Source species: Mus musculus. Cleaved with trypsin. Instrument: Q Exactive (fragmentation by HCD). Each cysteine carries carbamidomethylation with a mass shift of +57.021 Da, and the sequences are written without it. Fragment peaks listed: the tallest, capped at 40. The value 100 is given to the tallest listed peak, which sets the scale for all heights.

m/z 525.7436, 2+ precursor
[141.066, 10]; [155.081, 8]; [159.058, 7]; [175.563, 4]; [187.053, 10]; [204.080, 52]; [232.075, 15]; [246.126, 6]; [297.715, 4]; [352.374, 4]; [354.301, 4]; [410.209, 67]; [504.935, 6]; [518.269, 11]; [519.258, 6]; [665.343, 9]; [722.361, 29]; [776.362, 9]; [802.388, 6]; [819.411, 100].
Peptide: CAPGFQQSR
Confidence: 99%
Modifications: only the fixed ones; Chemical formula: C43H67N15O14S; Intensity explained: 81%; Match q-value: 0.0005; Taxon: Mus musculus; Order not shown by the fragments: C1-A2, Q6-R9
Labelled peaks:
[141.066, 10] (unknown); [155.081, 8] (internal-PG); [159.058, 7] (unknown); [175.563, 4] (unknown); [187.053, 10] (unknown); [204.080, 52] (a2); [232.075, 15] (b2); [246.126, 6] (unknown); [297.715, 4] (unknown); [352.374, 4] (unknown); [354.301, 4] (unknown); [410.209, 67] (y7²⁺); [504.935, 6] (unknown); [518.269, 11] (y4); [519.258, 6] (unknown); [665.343, 9] (y5); [722.361, 29] (y6); [776.362, 9] (unknown); [802.388, 6] (y7-NH3); [819.411, 100] (y7).